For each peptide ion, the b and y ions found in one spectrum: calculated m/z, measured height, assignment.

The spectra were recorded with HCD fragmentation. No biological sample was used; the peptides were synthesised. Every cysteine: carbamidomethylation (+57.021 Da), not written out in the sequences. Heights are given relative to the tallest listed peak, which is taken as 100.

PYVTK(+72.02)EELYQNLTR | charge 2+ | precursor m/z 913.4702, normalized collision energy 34
175.119 47 y(1)
261.123 100 b(2)
276.167 8 y(2)
360.192 25 b(3)
389.251 6 y(3)
461.239 10 b(4)
503.294 10 y(4)
631.352 14 y(5)
661.356 4 b(5)
790.398 5 b(6)
794.416 31 y(6)
826.414 1 b(13)^2
907.500 28 y(7)
919.441 6 b(7)
1036.542 41 y(8)
1165.585 59 y(9)
1365.701 40 y(10)
1466.749 76 y(11)
1565.817 34 y(12)
1728.880 7 y(13)

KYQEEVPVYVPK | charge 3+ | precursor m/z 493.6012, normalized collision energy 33
147.113 19 y(1)
244.166 100 y(2)
275.137 2 b(4)^2
292.166 10 b(2)
339.658 1 b(5)^2
343.234 12 y(3)
351.713 64 y(6)^2
420.224 12 b(3)
506.297 32 y(4)
549.267 21 b(4)
605.366 19 y(5)
678.309 64 b(5)
702.419 60 y(6)
777.378 31 b(6)
973.499 2 b(8)

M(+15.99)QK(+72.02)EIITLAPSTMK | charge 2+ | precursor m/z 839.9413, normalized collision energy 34
147.113 4 y(1)
278.153 5 y(2)
379.201 8 y(3)
466.233 5 y(4)
476.217 1 b(3)
523.284 1 b(8)^2
563.286 100 y(5)
634.323 48 y(6)
747.407 22 y(7)

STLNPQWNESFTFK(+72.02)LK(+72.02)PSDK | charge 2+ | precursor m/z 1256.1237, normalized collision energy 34
147.113 7 y(1)
189.087 6 b(2)
262.140 11 y(2)
302.171 3 b(3)
349.172 14 y(3)
416.214 6 b(4)
446.225 100 y(4)
513.267 4 b(5)
646.341 33 y(5)
759.425 13 y(6)
959.541 12 y(7)
1106.609 8 y(8)
1207.657 6 y(9)
1304.591 5 b(11)
1354.725 2 y(10)
1441.757 5 y(11)

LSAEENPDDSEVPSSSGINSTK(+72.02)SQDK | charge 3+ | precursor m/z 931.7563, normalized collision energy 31
147.113 32 y(1)
201.123 12 b(2)
262.140 15 y(2)
272.160 4 b(3)
389.701 5 y(6)^2
390.198 6 y(3)
401.203 1 b(4)
477.230 42 y(4)
530.246 7 b(5)
546.780 5 y(9)^2
644.289 42 b(6)
677.346 18 y(5)
741.341 1 b(7)
754.365 100 y(14)^2
778.394 24 y(6)
803.900 6 y(15)^2
865.426 31 y(7)
971.395 3 b(9)
979.469 37 y(8)
1058.427 2 b(10)
1092.553 16 y(9)
1149.575 17 y(10)
1187.470 32 b(11)
1236.607 10 y(11)
1261.554 3 y(23)^2
1266.565 1 b(24)^2
1286.538 26 b(12)
1410.671 14 y(13)
1507.724 35 y(14)
1644.687 2 b(16)
1814.793 1 b(18)

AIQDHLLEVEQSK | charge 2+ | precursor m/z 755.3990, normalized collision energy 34
147.113 55 y(1)
185.128 26 b(2)
234.145 91 y(2)
313.187 16 b(3)
362.203 46 y(3)
428.214 12 b(4)
460.745 10 b(8)^2
491.246 49 y(4)
541.796 40 y(9)^2
565.273 85 b(5)
590.314 38 y(5)
599.309 9 y(10)^2
663.338 15 y(11)^2
678.357 80 b(6)
719.357 49 y(6)
719.880 11 y(12)^2
791.441 42 b(7)
832.441 100 y(7)
920.484 97 b(8)
945.525 74 y(8)
1019.552 49 b(9)
1082.584 41 y(9)
1148.595 50 b(10)
1197.611 43 y(10)
1276.653 11 b(11)
1325.670 16 y(11)